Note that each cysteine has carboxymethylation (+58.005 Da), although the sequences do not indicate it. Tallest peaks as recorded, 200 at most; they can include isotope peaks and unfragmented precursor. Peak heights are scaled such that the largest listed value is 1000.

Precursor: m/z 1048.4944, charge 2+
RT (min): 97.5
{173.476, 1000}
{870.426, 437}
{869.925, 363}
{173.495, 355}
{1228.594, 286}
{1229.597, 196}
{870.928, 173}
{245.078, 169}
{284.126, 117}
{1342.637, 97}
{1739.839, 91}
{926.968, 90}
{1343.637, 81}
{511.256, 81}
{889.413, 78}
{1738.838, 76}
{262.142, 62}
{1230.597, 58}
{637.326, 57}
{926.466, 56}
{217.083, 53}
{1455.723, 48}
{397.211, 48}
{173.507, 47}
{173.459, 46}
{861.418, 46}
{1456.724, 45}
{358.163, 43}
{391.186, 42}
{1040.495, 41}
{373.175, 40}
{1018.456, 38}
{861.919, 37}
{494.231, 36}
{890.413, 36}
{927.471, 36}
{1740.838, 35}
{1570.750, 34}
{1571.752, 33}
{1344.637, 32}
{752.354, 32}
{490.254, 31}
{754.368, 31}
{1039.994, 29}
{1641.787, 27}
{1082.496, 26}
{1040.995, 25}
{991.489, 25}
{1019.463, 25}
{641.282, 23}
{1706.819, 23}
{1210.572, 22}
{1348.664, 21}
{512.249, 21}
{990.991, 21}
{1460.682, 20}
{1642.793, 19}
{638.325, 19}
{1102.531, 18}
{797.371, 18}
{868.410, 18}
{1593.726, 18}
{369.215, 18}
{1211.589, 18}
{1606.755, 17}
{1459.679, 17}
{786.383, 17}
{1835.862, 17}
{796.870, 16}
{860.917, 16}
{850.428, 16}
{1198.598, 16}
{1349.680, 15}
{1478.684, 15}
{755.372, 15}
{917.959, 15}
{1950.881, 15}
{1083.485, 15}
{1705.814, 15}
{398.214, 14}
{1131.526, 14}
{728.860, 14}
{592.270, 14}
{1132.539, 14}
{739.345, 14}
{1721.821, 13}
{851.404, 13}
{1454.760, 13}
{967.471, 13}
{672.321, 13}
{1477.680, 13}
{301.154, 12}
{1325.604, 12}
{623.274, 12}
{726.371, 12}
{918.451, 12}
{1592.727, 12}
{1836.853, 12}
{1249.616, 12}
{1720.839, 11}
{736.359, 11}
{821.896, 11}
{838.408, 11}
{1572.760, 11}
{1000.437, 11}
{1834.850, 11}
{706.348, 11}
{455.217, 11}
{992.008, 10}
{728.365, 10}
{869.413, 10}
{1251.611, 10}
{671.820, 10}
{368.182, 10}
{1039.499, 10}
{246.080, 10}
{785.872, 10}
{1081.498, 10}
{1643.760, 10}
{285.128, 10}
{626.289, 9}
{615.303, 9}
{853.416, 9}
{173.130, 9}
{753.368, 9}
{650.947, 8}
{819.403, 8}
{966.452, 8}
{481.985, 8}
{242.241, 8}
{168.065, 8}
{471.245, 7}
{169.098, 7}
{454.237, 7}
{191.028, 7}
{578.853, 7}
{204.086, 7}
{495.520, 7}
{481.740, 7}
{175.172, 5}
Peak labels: 169.098 (internal-PA), 217.083 (a2), 245.078 (b2), 246.080 (b2 isotope), 262.142 (y2), 284.126 (internal-PAD), 285.128 (internal-PAD isotope), 358.163 (b3), 373.175 (y3-H2O), 391.186 (y3), 397.211 (internal-LPAD), 398.214 (internal-LPAD isotope), 455.217 (b4), 490.254 (y4), 511.256 (internal-PADLN), 623.274 (b6-H2O), 637.326 (y5), 638.325 (y5 isotope), 641.282 (b6), 671.820 (y11++), 672.321 (y11++ isotope), 726.371 (a7), 728.365 (y12++), 728.860 (y12++ isotope), 736.359 (b7-H2O), 739.345 (internal-PLEHDF), 752.354 (y6), 754.368 (b7), 755.372 (b7 isotope), 785.872 (y13++), 853.416 (b15++), 860.917 (y15-H2O++), 861.418 (y15-NH3++), 861.919 (y15-NH3++ isotope), 868.410 (b8), 869.413 (b8 isotope), 869.925 (y15++), 870.426 (y15++ isotope), 870.928 (y15++ 2nd isotope), 889.413 (y7), 890.413 (y7 isotope), 917.959 (y16-NH3++), 926.466 (y16++), 926.968 (y16++ isotope), 927.471 (y16++ 2nd isotope), 966.452 (b17-H2O++), 990.991 (y17++), 991.489 (y17++ isotope), 1000.437 (y8-H2O), 1018.456 (y8), 1019.463 (y8 isotope), 1039.499 (precursor-H2O++), 1039.994 (precursor-NH3++), 1040.495 (precursor-NH3++ isotope), 1040.995 (precursor-NH3++ 2nd isotope), 1210.572 (y10-H2O), 1228.594 (y10), 1229.597 (y10 isotope), 1230.597 (y10 2nd isotope), 1325.604 (y11-NH3), 1342.637 (y11), 1343.637 (y11 isotope), 1344.637 (y11 2nd isotope), 1455.723 (y12), 1456.724 (y12 isotope), 1459.679 (b13), 1460.682 (b13 isotope), 1570.750 (y13), 1571.752 (y13 isotope), 1572.760 (y13 2nd isotope), 1606.755 (b14), 1641.787 (y14), 1642.793 (y14 isotope), 1705.814 (b15), 1706.819 (b15 isotope), 1720.839 (y15-H2O), 1721.821 (y15-NH3), 1738.838 (y15), 1739.839 (y15 isotope), 1740.838 (y15 2nd isotope), 1834.850 (b16), 1835.862 (b16 isotope), 1836.853 (b16 2nd isotope)
Hits:
1. DELPADLNPLEHDFVEDK - 99%
Mods: none
Chemical formula: C92H138N22O34
Monoisotopic mass: 2094.9746 Da
Mass error: -0.2 ppm
Bonds covered: 15 of 17
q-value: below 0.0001
Residues whose order the peaks leave open: P9-L10, D17-K18

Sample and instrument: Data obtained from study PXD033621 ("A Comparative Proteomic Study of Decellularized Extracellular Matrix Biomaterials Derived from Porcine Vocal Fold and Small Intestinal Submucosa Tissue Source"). Origin (species): Sus scrofa. Experimental condition: material: vocal fold; treatment: native (not decellularized). The protease used was trypsin. Instrument = Orbitrap Fusion.